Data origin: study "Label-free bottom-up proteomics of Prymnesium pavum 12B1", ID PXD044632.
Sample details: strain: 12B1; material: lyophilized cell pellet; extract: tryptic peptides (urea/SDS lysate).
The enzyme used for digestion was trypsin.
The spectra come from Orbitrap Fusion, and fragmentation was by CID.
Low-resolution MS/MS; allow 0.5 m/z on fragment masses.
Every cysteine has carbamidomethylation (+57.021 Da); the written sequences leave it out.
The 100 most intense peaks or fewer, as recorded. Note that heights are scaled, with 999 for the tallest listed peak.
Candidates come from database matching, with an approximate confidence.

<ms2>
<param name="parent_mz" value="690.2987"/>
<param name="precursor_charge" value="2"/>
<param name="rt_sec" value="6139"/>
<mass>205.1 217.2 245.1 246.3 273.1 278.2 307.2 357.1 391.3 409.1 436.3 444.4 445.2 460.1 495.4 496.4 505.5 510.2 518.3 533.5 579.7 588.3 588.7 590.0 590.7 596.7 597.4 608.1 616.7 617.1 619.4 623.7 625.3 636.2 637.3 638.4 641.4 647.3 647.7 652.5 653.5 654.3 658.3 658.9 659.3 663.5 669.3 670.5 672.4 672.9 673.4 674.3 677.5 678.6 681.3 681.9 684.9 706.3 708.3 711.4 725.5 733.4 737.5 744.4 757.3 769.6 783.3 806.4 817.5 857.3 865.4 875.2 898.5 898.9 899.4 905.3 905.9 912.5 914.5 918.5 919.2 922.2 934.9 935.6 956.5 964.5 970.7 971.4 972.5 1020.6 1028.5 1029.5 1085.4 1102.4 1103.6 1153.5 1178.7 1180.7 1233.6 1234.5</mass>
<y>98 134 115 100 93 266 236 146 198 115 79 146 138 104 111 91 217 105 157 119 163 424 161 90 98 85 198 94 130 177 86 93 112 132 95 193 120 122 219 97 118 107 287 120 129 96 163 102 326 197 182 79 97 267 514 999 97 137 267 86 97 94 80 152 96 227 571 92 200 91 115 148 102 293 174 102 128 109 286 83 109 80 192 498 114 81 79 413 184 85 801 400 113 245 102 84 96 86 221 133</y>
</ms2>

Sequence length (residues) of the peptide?
Residues: 12.

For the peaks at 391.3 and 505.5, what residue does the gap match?
The gap is 114.2, which matches asparagine (N), residue mass 114.0.

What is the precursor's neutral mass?
Result 1378.583 Da; calc: (m/z − 1.00728) × 2.

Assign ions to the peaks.
205.1 = b2, 278.2 = y2, 391.3 = y3, 505.5 = y4, 588.3 = y10++, 619.4 = y5-NH3, 681.3 = precursor-H2O++, 744.4 = b7, 783.3 = y6, 857.3 = b8-H2O, 914.5 = y7, 971.4 = y8, 972.5 = y8 isotope, 1028.5 = y9, 1029.5 = y9 isotope, 1233.6 = b11, 1234.5 = b11 isotope

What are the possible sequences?
FGFGGMM(ox)MNIMK (90%) or FGFGGMMM(ox)NIMK (5%)

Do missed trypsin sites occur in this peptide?
No, none.

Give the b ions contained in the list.
b2, b7 and b11.